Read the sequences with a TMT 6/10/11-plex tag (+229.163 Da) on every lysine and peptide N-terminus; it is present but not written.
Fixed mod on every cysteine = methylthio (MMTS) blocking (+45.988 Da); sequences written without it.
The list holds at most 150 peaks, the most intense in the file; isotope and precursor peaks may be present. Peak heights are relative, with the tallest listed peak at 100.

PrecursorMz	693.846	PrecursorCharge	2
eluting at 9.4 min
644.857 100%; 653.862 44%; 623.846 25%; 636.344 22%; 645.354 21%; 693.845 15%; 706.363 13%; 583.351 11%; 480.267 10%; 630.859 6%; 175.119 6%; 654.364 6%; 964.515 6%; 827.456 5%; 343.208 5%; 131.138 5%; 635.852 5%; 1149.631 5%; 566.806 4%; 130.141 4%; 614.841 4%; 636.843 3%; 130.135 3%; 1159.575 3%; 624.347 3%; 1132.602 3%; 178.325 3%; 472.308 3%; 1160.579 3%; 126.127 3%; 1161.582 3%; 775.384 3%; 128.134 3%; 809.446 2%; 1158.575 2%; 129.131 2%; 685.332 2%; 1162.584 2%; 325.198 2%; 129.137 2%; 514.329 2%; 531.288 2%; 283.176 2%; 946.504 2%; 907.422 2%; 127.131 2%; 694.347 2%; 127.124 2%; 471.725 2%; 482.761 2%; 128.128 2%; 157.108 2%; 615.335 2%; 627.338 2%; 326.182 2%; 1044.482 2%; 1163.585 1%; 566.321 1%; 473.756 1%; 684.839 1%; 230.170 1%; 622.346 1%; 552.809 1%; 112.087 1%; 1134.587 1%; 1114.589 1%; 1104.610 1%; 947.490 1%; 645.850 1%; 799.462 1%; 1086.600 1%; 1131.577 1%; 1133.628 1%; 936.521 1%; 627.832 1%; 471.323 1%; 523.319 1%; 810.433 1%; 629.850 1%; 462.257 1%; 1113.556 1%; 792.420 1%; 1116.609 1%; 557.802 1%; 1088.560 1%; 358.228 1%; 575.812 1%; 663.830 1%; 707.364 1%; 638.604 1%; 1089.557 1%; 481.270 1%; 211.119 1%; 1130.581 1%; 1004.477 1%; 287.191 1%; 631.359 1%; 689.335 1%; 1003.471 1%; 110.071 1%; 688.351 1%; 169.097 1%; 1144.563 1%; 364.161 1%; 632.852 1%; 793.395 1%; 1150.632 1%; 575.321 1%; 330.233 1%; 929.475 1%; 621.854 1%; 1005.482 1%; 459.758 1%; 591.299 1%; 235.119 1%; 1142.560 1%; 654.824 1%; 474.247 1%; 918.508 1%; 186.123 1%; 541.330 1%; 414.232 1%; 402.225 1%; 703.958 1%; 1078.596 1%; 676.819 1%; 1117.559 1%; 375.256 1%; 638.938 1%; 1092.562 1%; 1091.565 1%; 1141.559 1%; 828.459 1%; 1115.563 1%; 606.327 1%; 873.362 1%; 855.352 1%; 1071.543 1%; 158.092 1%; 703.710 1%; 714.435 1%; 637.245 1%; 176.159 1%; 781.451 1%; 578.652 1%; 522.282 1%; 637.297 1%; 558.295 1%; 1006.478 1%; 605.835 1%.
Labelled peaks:
  175.12 y1
  343.21 y3
  480.27 y4
  706.36 y6
  873.36 y7
  287.19 b1
  358.23 b2
  514.33 b3
  907.42 b6
  1044.48 b7
  157.11 y1-H2O
  158.09 y1-NH3
  325.20 y3-H2O
  326.18 y3-NH3
  462.26 y4-H2O
  591.30 y5-H2O
  688.35 y6-H2O
  689.34 y6-NH3
  775.38 y7-H3PO4
  855.35 y7-H2O
  583.35 b4-H3PO4
  809.45 b6-H3PO4
  946.50 b7-H3PO4
  473.76 b7-H3PO4^2
  522.28 b8-H3PO4^2
  1114.59 b9-H3PO4
  557.80 b9-H3PO4^2
  330.23 a2
  644.86 parent-H3PO4^2
  684.84 parent-H2O^2
  685.33 parent-NH3^2
  693.85 parent^2
  169.10 internal PA
  235.12 internal HP
  364.16 internal PEH
  110.07 imm H
  112.09 imm R-NH3
  230.17 tag ion
  126.13 reporter
  127.12 reporter
  127.13 reporter
  128.13 reporter
  128.13 reporter
  129.13 reporter
  129.14 reporter
  130.14 reporter
  130.14 reporter
  131.14 reporter
  481.27 y4 13C
  645.35 parent-H3PO4^2 13C
  694.35 parent^2 13C
  707.36 y6 13C
Best hit: GARS[Phospho]PEHPAR
Match probability: 99%
Modified residues: phosphorylation on S4; Calculated monoisotopic mass: 1385.6768 Da; Share of listed intensity explained: 53%; Protein's organism: Mus musculus; Measured neutral mass: 1385.677 Da

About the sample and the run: The sample analysed here came from Mus musculus. Recorded for this sample: strain: C57BL/6J; material: quadriceps muscle; extract: TiO2 phosphopeptide enrichment (acetyl-lysine flow-through); sex: male; mixed groups: young, aged, aged + Corylin, pooled reference. Digestion of the proteins employed trypsin. Acquisition instrument: Orbitrap Fusion Lumos.